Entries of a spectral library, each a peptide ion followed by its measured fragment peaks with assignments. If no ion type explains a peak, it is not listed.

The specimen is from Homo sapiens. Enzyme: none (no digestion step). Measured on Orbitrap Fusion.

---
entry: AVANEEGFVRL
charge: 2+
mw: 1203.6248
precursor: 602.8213
msms:
  120.081: 12  # imm F
  143.118: 350  # a2
  171.113: 187  # b2
  186.087: 53  # int. AN
  216.099: 14  # int. NE-CO
  242.150: 29  # b3
  244.093: 20  # int. NE
  271.177: 13  # y2-NH3
  288.203: 54  # y2
  315.130: 35  # int. ANE
  339.167: 14  # b4-NH3
  387.272: 45  # y3
  517.315: 14  # y4-NH3
  534.340: 45  # y4
  591.362: 397  # y5
  702.395: 53  # y6-H2O
  720.404: 418  # y6
  831.436: 49  # y7-H2O
  849.447: 319  # y7
  946.465: 79  # y8-NH3
  963.491: 424  # y8
  1016.522: 18  # y9-H2O
  1017.500: 162  # y9-NH3
  1034.526: 999  # y9
Probability correct: 99%

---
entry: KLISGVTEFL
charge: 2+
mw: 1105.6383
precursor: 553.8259
msms:
  120.080: 999  # imm F
  132.102: 257  # y1
  213.086: 39  # int. TE-H2O
  231.097: 55  # int. TE
  242.185: 42  # b2
  279.170: 255  # y2
  355.268: 88  # b3
  378.164: 47  # int. TEF
  570.394: 54  # a6
  580.383: 69  # b6-H2O
  598.394: 258  # b6
  681.429: 146  # b7-H2O
  699.439: 228  # b7
  800.484: 81  # a8
  810.471: 141  # b8-H2O
  828.482: 674  # b8
  975.556: 139  # b9
Probability correct: 99%

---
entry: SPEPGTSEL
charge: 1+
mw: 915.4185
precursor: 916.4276
msms:
  155.081: 48  # int. PG
  157.097: 61  # a2
  159.076: 18  # int. GT
  185.092: 72  # b2
  209.092: 26  # int. PE-H2O
  217.082: 42  # int. SE
  227.103: 49  # int. PE
  238.119: 57  # int. PGT-H2O
  243.134: 36  # y2-H2O
  256.129: 149  # int. PGT
  314.135: 108  # b3
  330.167: 17  # y3-H2O
  343.161: 85  # int. PGTS
  375.153: 16  # int. GTSE
  431.214: 29  # y4-H2O
  449.224: 19  # y4
  450.201: 17  # b5-H2O
  468.209: 30  # b5
  472.204: 196  # int. PGTSE
  488.236: 25  # y5-H2O
  506.244: 14  # y5
  541.262: 41  # a6
  551.246: 37  # b6-H2O
  569.258: 45  # b6
  585.288: 176  # y6-H2O
  603.299: 999  # y6
  638.280: 33  # b7-H2O
  767.328: 17  # b8-H2O
  785.328: 27  # b8
  829.395: 13  # y8
Probability correct: 99%

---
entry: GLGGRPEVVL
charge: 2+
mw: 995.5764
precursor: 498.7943
msms:
  102.055: 18  # imm E
  132.102: 189  # y1
  143.118: 326  # a2
  171.113: 69  # b2
  200.139: 57  # a3
  231.170: 116  # y2
  441.257: 53  # b5
  639.359: 79  # a7
  667.352: 822  # b7
  738.426: 502  # a8
  766.421: 999  # b8
  769.449: 162  # y7
  826.477: 772  # y8
  837.492: 461  # a9
  865.488: 354  # b9
Probability correct: 99%

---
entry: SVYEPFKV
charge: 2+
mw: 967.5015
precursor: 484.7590
msms:
  118.087: 20  # y1
  120.081: 74  # imm F
  136.076: 289  # imm Y
  159.113: 999  # a2
  187.108: 159  # b2
  217.134: 152  # int. PF-CO
  229.155: 30  # y2-NH3
  245.129: 147  # int. PF
  246.182: 386  # y2
  265.120: 131  # int. YE-CO
  276.171: 143  # int. FK
  293.115: 133  # int. YE
  373.225: 319  # int. PFK
  393.251: 61  # y3
  472.293: 38  # y4-H2O
  490.305: 648  # y4
  601.339: 164  # y5-H2O
  619.345: 67  # y5
  782.409: 219  # y6
Probability correct: 99%